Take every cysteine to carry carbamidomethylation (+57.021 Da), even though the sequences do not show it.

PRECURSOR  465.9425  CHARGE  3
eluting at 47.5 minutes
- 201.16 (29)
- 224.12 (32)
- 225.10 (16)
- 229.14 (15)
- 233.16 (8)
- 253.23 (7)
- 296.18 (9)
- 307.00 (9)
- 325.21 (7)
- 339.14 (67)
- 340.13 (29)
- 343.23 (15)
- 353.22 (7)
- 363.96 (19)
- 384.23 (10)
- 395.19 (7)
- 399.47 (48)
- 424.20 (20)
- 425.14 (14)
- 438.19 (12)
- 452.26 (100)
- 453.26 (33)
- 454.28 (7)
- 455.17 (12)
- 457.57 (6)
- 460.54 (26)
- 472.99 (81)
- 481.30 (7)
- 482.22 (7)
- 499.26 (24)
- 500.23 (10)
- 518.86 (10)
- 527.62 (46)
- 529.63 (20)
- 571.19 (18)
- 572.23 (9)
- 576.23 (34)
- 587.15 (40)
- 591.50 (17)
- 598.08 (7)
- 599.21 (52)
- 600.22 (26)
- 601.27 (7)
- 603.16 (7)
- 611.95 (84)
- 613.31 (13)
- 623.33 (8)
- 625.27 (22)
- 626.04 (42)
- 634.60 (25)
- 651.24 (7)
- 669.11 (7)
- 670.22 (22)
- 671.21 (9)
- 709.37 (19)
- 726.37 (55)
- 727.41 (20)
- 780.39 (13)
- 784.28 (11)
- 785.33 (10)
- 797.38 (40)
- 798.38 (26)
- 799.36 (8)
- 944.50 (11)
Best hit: QLD(-18.01)LFANLRPVK 85%
PTMs: dehydration on D3 | Formula: C65H106N18O16 | Precursor error: +1.6 ppm | Matched intensity: 62% | From protein: 3-isopropylmalate dehydrogenase (leuB, P05645) | Residues: 98-109 | Organism: Bacillus subtilis | Neutral mass: 1394.806 Da | Order not shown by the fragments: L2-D3, V11-K12
Annotation: y(3) 343.23, y(4) 499.26, y(6) 726.37, y(6)++ 363.96, y(7) 797.38, y(7)++ 399.47, y(8) 944.50, y(8)++ 472.99, y(9)+++ 353.22, y(11)++ 634.60, b(3) 339.14, b(4) 452.26, b(5) 599.21, b(6) 670.22, b(7) 784.28, b(9)++ 527.62, b(10)++ 576.23, y(3)-H2O 325.21, y(4)-H2O 481.30, y(4)-NH3 482.22, y(6)-NH3 709.37, y(7)-NH3 780.39, a(4) 424.20, a(5) 571.19, b(11)++ or y(11)-H2O++ 625.27, b(4) M+1 453.26, y(4) M+1 500.23, b(5) M+1 600.22, b(6) M+1 671.21, y(6) M+1 727.41, y(7) M+1 798.38

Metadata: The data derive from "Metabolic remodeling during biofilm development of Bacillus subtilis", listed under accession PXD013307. The biological material was derived from Bacillus subtilis subsp. subtilis NCIB 3610 = ATCC 6051 = DSM 10. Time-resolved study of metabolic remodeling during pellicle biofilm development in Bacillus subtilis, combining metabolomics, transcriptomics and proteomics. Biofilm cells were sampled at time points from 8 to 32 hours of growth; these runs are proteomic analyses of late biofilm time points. Conditions of this sample: strain: NCIB 3610; material: pellicle biofilm cells; time: 28 h. Proteins were subjected to digestion with trypsin. The fragments were produced by HCD. Fragment tolerance: 0.5 m/z.